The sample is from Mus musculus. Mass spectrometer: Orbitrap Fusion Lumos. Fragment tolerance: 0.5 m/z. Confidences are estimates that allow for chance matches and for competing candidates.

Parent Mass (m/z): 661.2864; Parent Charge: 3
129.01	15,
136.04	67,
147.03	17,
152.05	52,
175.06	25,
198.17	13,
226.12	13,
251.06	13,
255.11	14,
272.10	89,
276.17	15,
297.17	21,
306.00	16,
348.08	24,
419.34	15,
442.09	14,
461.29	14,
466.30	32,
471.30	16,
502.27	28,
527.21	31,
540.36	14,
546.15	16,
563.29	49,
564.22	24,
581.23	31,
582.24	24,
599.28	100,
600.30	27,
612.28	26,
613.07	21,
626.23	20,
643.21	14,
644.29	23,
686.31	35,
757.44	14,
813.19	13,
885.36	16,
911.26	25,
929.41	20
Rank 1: KS[Phospho]SQDSDTPAQASPPEEK (less likely, 30%); KSSQDS[Phospho]DTPAQASPPEEK (less likely, 30%); KSSQDSDT[Phospho]PAQASPPEEK (less likely, 25%); KSS[Phospho]QDSDTPAQASPPEEK (less likely, 15%)
The peaks do not settle the modification site.
From protein: Rho GTPase-activating protein 27 (Arhgap27, A2AB59) | Organism: Mus musculus
Explained peaks (first sequence): 599.28 (y5+), 686.31 (y6+), 527.21 (y10++), 581.23 (y5-H2O+), 502.27 (y4+), 600.30 (y5+ M+1), 911.26 (b8-H2O+), 929.41 (b8+), 626.23 (b5+), 147.03 (y1+), 885.36 (y8+), 276.17 (y2+), 540.36 (b10-H2O++), 643.21 (b13-H3PO4++), 757.44 (y7+), 198.17 (b2-H3PO4+)